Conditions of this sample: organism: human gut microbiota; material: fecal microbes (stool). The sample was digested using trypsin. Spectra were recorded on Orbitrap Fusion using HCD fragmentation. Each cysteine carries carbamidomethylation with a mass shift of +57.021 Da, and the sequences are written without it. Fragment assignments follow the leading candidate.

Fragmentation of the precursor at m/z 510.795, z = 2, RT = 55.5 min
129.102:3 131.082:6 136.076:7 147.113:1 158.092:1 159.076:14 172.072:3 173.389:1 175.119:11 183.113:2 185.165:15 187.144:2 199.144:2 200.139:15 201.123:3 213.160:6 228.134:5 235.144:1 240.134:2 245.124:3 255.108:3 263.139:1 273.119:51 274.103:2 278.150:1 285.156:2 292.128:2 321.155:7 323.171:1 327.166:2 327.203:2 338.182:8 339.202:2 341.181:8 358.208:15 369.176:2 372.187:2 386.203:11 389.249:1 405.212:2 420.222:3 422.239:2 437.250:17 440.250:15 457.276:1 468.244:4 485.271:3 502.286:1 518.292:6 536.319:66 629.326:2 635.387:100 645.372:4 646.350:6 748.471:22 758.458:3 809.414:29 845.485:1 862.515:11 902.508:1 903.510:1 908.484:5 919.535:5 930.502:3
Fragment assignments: y1 +R at 175.12, y2 +Y at 338.18, y3 +V at 437.25, y4 +V at 536.32, y5 +V at 635.39, y6 +I at 748.47, y7 +N at 862.52, y8 +G at 919.54, b2 +TG at 159.08, b3 +N at 273.12, b4 +I at 386.20, b5 +V at 485.27, y1-NH3 at 158.09, y2-NH3 at 321.16, y3-NH3 at 420.22, y7-NH3 at 845.49, y8-NH3 at 902.51, b3-H2O at 255.11, b4-NH3 at 369.18, b5-NH3 at 468.24, a2 at 131.08, a3 at 245.12, a4 at 358.21, a5 at 457.28, precursor-NH3^2 at 502.29, internal-GN at 172.07, internal-IV-CO at 185.17, internal-VV at 199.14, internal-NI-CO at 200.14, internal-IV at 213.16, internal-NI at 228.13, internal-VY-CO at 235.14, internal-VY at 263.14, internal-GNI at 285.16, internal-NIV at 327.20, immonium Y at 136.08, y8-NH3 iso1 at 903.51
Likeliest peptide: TGNIVVVYR
Confidence: 0.99
Mods: none; Molecular formula: C46H77N13O13; Calculated mass: 1019.5764 Da; Explained intensity: 79%; Backbone bonds with an ion: 8 of 8; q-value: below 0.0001; Measured neutral mass: 1019.575 Da; Stretches of unproven order: none